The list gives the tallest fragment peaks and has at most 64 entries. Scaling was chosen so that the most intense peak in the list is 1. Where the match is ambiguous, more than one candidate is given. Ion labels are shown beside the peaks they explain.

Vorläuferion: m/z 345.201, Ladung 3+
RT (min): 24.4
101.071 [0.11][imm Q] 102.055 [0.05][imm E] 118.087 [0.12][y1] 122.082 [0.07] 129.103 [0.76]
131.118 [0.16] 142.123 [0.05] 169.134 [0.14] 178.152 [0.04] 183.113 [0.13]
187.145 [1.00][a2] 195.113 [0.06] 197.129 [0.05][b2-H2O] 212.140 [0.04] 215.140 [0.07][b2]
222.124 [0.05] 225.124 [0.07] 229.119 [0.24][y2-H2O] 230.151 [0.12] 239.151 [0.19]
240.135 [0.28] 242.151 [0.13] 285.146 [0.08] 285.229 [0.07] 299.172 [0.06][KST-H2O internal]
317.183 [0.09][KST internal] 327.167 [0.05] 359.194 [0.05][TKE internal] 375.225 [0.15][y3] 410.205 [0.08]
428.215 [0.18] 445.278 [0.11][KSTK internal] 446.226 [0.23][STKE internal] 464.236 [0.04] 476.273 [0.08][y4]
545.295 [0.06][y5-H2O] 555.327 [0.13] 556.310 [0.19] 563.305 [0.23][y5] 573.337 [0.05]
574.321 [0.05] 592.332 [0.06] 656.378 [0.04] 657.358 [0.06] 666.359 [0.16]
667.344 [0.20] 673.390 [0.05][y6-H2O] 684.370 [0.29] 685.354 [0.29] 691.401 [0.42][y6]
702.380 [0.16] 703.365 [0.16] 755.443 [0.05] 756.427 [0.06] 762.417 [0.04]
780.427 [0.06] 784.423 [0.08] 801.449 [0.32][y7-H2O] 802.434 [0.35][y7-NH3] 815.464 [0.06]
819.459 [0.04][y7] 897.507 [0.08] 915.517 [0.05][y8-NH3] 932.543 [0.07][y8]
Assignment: TLQKSTKEV
Reliability: confident, 99%
Modified residues: none
Elemental formula: C44H80N12O16
Matched intensity: 44%
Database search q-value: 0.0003
Protein match: Transcription intermediary factor 1-beta (TRIM28, Q13263)
Species: Homo sapiens

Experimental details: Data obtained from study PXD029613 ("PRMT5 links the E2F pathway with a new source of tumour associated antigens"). The sample originates from Homo sapiens. Sample details: strain: HCT116; material: colon cancer cells. Keep in mind that nobody digested this sample with a protease before measuring it. Source instrument: Orbitrap Fusion Lumos.